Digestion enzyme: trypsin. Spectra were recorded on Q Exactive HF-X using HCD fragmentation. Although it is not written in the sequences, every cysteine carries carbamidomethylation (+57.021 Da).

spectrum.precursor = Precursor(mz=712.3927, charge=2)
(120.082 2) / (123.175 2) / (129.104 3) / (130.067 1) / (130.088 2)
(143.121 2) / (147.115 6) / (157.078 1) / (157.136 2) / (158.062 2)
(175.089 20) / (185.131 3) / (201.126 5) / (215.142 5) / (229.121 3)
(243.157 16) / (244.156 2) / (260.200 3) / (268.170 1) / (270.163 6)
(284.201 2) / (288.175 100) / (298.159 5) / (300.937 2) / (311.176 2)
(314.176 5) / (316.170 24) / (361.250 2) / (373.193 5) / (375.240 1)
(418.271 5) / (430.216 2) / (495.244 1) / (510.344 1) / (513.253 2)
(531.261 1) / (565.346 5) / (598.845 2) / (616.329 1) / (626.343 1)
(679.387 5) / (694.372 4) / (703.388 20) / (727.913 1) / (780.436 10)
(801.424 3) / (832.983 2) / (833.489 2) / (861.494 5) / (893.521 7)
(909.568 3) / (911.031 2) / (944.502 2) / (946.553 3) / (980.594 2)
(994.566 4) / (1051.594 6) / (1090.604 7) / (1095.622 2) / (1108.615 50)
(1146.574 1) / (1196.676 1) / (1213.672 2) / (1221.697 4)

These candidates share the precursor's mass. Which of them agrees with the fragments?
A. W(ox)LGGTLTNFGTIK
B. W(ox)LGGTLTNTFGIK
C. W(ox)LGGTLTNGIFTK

Choice A (W(ox)LGGTLTNFGTIK). Number of matched b and y ions: 15 for A, 13 for B and 12 for C.

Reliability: strong
Identified fragments: 120.082 imm(F); 129.104 y1-H2O; 130.088 y1-NH3; 147.115 y1; 175.089 a1; 215.142 internal TL; 260.200 y2; 288.175 a2; 298.159 b2-H2O; 316.170 b2; 361.250 y3; 373.193 b3; 418.271 y4; 430.216 b4; 513.253 b5-H2O; 531.261 b5; 565.346 y5; 626.343 b6-H2O; 679.387 y6; 703.388 prec-H2O^2; 780.436 y7; 893.521 y8; 994.566 y9; 1051.594 y10; 1090.604 y11-H2O; 1108.615 y11; 1146.574 b11-H2O; 1221.697 y12